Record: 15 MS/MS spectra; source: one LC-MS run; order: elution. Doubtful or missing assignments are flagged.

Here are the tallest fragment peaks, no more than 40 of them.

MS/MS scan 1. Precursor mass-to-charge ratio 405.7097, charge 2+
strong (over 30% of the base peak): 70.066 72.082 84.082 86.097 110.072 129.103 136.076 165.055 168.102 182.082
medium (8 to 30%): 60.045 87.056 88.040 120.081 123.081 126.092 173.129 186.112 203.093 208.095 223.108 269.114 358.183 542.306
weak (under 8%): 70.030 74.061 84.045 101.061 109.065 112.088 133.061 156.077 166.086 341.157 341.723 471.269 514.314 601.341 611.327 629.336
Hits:
  NSRLASY (98%)
Labelled peaks: 60.045 [Imm-S]; 86.097 [Imm-L/I]; 87.056 [a1]; 112.088 [Imm-R-NH3]; 136.076 [Imm-Y]; 182.082 [y1]; 269.114 [y2]; 341.157 [b3-NH3]; 358.183 [b3]; 471.269 [b4]; 514.314 [a5]; 542.306 [b5]; 601.341 [a6]; 611.327 [b6-H2O]; 629.336 [b6]

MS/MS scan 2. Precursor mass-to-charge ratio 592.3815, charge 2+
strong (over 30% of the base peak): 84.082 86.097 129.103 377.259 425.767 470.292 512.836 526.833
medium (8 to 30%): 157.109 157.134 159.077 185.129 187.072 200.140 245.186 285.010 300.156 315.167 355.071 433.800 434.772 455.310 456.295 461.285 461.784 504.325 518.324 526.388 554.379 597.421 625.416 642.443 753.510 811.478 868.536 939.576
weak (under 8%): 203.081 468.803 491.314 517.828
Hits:
  RVAKVAKDAIL (99%)
Labelled peaks: 84.082 [Imm-K-NH3]; 86.097 [Imm-L/I]; 157.134 [internal AI-CO]; 159.077 [internal DA-CO]; 185.129 [internal AI]; 187.072 [internal DA]; 200.140 [internal AK]; 245.186 [y2]; 300.156 [internal DAI]; 315.167 [internal AKD]; 377.259 [b7++]; 425.767 [b8-H2O++]; 434.772 [b8++]; 455.310 [b4]; 461.285 [b9-H2O++]; 470.292 [b9++]; 517.828 [b10-H2O++]; 518.324 [b10-NH3++]; 526.833 [b10++]; 554.379 [b5]; 597.421 [a6]; 625.416 [b6]; 753.510 [b7]; 868.536 [b8]; 939.576 [b9]

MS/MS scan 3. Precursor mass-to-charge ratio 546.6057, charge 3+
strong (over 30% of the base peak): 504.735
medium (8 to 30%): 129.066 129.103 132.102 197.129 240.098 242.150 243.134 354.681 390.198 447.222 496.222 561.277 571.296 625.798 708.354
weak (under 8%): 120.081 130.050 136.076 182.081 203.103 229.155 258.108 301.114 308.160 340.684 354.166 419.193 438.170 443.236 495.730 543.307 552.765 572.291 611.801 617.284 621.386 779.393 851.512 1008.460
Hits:
  SRAQQHANDLEQQL (99%)
Labelled peaks: 132.102 [y1]; 240.098 [internal EQ-H2O]; 242.150 [y2-H2O]; 243.134 [y2-NH3]; 258.108 [internal EQ]; 301.114 [internal AND]; 354.681 [b6++]; 390.198 [b7++]; 443.236 [b4]; 447.222 [b8++]; 495.730 [b9-H2O++]; 496.222 [b9-NH3++]; 504.735 [b9++]; 552.765 [b10-NH3++]; 561.277 [b10++]; 571.296 [b5]; 617.284 [b11-NH3++]; 625.798 [b11++]; 708.354 [b6]; 779.393 [b7]; 1008.460 [b9]

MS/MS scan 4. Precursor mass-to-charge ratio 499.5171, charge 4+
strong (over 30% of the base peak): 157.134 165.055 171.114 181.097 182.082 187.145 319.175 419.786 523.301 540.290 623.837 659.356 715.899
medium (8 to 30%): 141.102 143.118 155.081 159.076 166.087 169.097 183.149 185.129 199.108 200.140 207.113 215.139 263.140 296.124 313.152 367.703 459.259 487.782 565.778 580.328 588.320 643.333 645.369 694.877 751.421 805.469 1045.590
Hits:
  ASNPAHRKEIAAAIAPTNY (90%)
Labelled peaks: 159.076 [b2]; 182.082 [y1]; 296.124 [y2]; 313.152 [internal PTN]; 588.320 [b11++]; 623.837 [b12++]; 659.356 [b13++]; 715.899 [b14++]; 751.421 [b15++]

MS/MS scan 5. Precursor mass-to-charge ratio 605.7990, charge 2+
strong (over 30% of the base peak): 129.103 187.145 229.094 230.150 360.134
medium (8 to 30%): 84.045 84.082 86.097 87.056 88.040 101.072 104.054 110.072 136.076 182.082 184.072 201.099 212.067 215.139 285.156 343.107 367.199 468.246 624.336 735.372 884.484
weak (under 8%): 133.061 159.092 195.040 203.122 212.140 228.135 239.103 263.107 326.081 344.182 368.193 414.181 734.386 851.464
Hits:
  NNMVQGVTKGY (99%)
Labelled peaks: 84.045 [Imm-Q-NH3]; 84.082 [Imm-K-NH3]; 87.056 [a1]; 101.072 [Imm-Q]; 104.054 [Imm-M]; 136.076 [Imm-Y]; 182.082 [y1]; 201.099 [a2]; 212.067 [b2-NH3]; 212.140 [internal TK-H2O]; 228.135 [internal VQ]; 229.094 [b2]; 230.150 [internal TK]; 239.103 [y2]; 285.156 [internal VQG]; 343.107 [b3-NH3]; 360.134 [b3]; 367.199 [y3]; 468.246 [y4]; 624.336 [y6]; 734.386 [y7-H2O]; 735.372 [y7-NH3]; 851.464 [y8]

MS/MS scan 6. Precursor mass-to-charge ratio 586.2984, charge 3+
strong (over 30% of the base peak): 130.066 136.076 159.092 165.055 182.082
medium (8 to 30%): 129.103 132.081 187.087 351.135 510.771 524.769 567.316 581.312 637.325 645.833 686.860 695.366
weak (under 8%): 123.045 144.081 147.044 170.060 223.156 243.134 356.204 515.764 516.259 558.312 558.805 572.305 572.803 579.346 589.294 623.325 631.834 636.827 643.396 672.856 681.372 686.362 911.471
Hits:
  QARPTKNDHIEVWY (99%)
Labelled peaks: 136.076 [Imm-Y]; 159.092 [Imm-W]; 182.082 [y1]; 243.134 [internal IE]; 356.204 [b3]; 515.764 [b9-H2O++]; 516.259 [b9-NH3++]; 524.769 [b9++]; 572.305 [b10-H2O++]; 572.803 [b10-NH3++]; 581.312 [b10++]; 636.827 [b11-H2O++]; 637.325 [b11-NH3++]; 645.833 [b11++]; 686.362 [b12-H2O++]; 686.860 [b12-NH3++]; 695.366 [b12++]; 911.471 [b8]

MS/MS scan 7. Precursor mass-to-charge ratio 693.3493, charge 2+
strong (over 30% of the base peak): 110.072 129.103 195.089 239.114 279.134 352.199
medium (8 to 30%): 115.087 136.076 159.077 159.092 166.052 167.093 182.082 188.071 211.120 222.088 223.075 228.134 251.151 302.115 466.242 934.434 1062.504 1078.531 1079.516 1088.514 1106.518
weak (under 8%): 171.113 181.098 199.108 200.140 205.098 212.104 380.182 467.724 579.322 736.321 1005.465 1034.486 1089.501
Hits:
  THLNLASSKDNW (99%)
Labelled peaks: 110.072 [Imm-H]; 159.092 [Imm-W]; 205.098 [y1]; 211.120 [a2]; 239.114 [b2]; 302.115 [y2-NH3]; 352.199 [b3]; 466.242 [b4]; 579.322 [b5]; 736.321 [y6]; 1034.486 [y9]

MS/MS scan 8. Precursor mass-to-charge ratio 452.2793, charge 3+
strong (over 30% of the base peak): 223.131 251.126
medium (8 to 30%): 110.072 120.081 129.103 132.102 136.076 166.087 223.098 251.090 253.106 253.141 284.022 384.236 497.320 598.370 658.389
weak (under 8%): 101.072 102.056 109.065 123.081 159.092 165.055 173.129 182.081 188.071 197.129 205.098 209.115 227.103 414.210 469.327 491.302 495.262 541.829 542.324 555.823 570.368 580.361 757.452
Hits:
  RIGGITVQREIL (99%)
Labelled peaks: 101.072 [Imm-Q]; 102.056 [Imm-E]; 132.102 [y1]; 384.236 [b4]; 469.327 [a5]; 491.302 [b9++]; 497.320 [b5]; 555.823 [b10++]; 580.361 [b6-H2O]; 598.370 [b6]; 658.389 [y5]; 757.452 [y6]

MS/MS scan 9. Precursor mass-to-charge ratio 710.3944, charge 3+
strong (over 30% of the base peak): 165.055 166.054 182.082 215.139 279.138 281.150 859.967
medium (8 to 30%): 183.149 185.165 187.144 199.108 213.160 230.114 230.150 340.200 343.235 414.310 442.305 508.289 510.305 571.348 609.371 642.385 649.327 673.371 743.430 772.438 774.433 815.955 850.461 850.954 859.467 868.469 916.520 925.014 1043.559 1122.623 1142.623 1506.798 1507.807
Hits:
  KTIVEATKNHPTINTSLVY (99%)
Labelled peaks: 182.082 [y1]; 185.165 [internal IV-CO]; 187.144 [internal TI-CO]; 199.108 [internal PT]; 213.160 [internal IV]; 215.139 [internal TI]; 230.150 [b2]; 281.150 [y2]; 343.235 [b3]; 414.310 [a4]; 442.305 [b4]; 571.348 [b5]; 642.385 [b6]; 743.430 [b7]; 774.433 [b14++]; 815.955 [b15-H2O++]; 859.467 [b16-H2O++]; 859.967 [b16-NH3++]; 868.469 [b16++]; 925.014 [b17++]; 1122.623 [b10]

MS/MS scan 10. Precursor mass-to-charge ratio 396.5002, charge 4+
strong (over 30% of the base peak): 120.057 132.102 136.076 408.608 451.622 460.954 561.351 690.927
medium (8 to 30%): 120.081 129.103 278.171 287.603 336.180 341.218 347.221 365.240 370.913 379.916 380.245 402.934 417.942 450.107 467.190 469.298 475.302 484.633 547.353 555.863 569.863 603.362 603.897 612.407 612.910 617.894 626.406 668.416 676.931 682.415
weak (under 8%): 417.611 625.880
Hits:
  IERRKIRSVIEAL (95%)
Labelled peaks: 132.102 [y1]; 278.171 [b4++]; 347.221 [b8+++]; 380.245 [b9+++]; 417.942 [b10+++]; 460.954 [b11+++]; 484.633 [b12+++]; 561.351 [b9-NH3++]; 569.863 [b9++]; 617.894 [b10-NH3++]; 626.406 [b10++]; 682.415 [b11-NH3++]; 690.927 [b11++]

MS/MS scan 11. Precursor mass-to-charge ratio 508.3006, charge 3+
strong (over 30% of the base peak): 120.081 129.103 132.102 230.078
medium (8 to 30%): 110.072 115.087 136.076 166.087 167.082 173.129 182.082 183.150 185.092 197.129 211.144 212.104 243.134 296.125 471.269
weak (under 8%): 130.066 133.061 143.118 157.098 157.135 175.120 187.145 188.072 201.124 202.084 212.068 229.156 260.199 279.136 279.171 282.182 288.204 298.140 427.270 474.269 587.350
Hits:
  KAAGVKEIPLAPSEL (60%)
Labelled peaks: 132.102 [y1]; 243.134 [y2-H2O]; 427.270 [b5]

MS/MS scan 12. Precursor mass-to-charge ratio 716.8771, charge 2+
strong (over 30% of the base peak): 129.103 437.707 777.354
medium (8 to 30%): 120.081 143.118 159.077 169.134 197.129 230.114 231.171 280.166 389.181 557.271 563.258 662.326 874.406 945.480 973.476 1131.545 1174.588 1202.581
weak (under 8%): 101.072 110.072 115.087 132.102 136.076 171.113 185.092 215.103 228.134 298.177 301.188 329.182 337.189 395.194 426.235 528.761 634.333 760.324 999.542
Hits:
  RDYQVDPVTGAVL (99%)
Labelled peaks: 101.072 [Imm-Q]; 132.102 [y1]; 136.076 [Imm-Y]; 143.118 [internal AV-CO]; 159.077 [internal TG]; 169.134 [internal PV-CO]; 171.113 [internal AV]; 197.129 [internal PV]; 215.103 [internal VD]; 228.134 [internal QV]; 230.114 [internal TGA]; 231.171 [y2]; 280.166 [internal PVT-H2O]; 298.177 [internal PVT]; 329.182 [internal VTGA]; 389.181 [b6++]; 426.235 [internal PVTGA]; 437.707 [b7++]; 528.761 [b9-H2O++]; 557.271 [b10-H2O++]; 563.258 [b4]; 634.333 [a5]; 662.326 [b5]; 760.324 [b6-NH3]; 777.354 [b6]; 874.406 [b7]; 945.480 [a8]; 973.476 [b8]; 1131.545 [b10]; 1174.588 [a11]; 1202.581 [b11]

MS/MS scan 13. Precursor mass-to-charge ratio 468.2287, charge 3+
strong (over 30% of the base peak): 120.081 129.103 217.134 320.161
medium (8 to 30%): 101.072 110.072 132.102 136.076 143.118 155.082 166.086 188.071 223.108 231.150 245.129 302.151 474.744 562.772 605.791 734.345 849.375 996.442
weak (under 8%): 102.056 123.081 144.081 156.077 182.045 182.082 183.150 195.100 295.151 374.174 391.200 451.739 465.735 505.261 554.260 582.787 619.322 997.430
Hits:
  KFDSRFLDDM[+15.9949]L (90%)
Labelled peaks: 120.081 [Imm-F]; 132.102 [y1]; 374.174 [b3-NH3]; 391.200 [b3]; 505.261 [b8++]; 554.260 [b9-NH3++]; 562.772 [b9++]

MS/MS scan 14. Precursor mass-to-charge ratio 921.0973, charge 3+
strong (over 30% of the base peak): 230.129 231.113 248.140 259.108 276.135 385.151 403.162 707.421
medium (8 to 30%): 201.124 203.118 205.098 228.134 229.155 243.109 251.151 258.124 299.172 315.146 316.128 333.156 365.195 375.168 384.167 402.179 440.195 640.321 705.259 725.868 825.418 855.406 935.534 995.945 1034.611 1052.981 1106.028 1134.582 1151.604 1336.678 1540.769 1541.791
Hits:
  QFGSMGDNAGANAGFGQQRNLHINAW (90%)
Labelled peaks: 205.098 [y1]; 228.134 [internal NL]; 243.109 [internal NAG]; 248.140 [a2]; 251.151 [internal LH]; 258.124 [b2-H2O]; 259.108 [b2-NH3]; 276.135 [b2]; 299.172 [internal INA]; 315.146 [b3-H2O]; 316.128 [b3-NH3]; 333.156 [b3]; 365.195 [internal NLH]; 402.179 [b4-H2O]; 403.162 [b4-NH3]; 640.321 [y5]; 705.259 [b7-H2O]; 995.945 [b20-H2O++]; 1052.981 [b21-NH3++]; 1106.028 [y21++]; 1134.582 [y9-NH3]; 1151.604 [y9]; 1336.678 [y11]; 1540.769 [y13]

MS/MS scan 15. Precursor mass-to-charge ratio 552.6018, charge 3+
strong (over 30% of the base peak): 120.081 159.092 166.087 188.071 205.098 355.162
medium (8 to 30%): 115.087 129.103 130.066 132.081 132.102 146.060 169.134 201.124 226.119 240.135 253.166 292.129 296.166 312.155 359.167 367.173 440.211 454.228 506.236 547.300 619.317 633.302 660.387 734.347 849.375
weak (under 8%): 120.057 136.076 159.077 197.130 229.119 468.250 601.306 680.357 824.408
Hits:
  DSRFLDDM[+15.9949]LRVSW (99%)
Labelled peaks: 120.081 [Imm-F]; 159.092 [Imm-W]; 205.098 [y1]; 292.129 [y2]; 359.167 [b3]; 506.236 [b4]; 547.300 [y4]; 601.306 [b5-H2O]; 619.317 [b5]; 633.302 [b10++]; 660.387 [y5]; 734.347 [b6]; 849.375 [b7]

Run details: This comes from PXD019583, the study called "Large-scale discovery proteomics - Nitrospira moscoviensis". The sample was prepared from Nitrospira moscoviensis. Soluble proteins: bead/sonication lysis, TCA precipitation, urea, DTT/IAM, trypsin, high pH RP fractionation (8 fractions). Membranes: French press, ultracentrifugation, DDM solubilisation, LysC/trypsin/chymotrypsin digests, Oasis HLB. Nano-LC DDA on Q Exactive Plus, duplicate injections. Proteins were subjected to digestion with chymotrypsin.